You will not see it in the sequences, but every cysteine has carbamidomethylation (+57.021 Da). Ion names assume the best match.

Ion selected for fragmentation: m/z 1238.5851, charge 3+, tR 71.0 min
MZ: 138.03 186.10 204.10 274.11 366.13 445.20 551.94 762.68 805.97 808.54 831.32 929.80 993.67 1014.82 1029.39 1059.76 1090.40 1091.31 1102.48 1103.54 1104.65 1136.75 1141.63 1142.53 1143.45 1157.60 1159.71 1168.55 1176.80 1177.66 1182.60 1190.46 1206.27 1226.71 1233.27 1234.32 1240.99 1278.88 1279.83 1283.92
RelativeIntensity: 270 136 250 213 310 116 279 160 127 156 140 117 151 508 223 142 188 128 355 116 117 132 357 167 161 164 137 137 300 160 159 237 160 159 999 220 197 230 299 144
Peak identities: -
First choice: unassigned

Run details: Derived from Homo sapiens. Sample details: material: neuron-derived exosomes from blood plasma; clinical group: Parkinson disease; extract: L1CAM immunocapture, S-trap tryptic digest. Proteolysis: trypsin. The peptide ions were fragmented by HCD; the mass spectrometer was Orbitrap Fusion. Fragment tolerance: 0.5 m/z.